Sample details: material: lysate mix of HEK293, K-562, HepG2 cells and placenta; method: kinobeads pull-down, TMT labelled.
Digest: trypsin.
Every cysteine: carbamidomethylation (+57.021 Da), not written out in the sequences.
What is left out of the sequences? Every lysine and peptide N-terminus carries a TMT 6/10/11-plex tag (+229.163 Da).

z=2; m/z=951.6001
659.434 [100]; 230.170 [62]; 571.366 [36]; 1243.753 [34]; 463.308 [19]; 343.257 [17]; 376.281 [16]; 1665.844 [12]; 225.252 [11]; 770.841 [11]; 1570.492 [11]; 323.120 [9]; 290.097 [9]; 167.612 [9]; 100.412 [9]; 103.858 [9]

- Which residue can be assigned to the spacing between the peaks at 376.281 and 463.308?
  The spacing comes out at 87.027. That corresponds to serine (S), residue mass 87.032.

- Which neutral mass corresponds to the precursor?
  Multiplying (m/z − 1.00728) by 2 gives a neutral mass of 1901.186 Da.

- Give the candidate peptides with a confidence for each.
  {"LIDTVKDPVSK": "99%"}

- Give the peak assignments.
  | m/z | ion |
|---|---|
| 230.170 | intact tag |
| 343.257 | b1 |
| 376.281 | y1 |
| 463.308 | y2 |
| 571.366 | b3 |
| 659.434 | y4 |
| 1243.753 | b7 |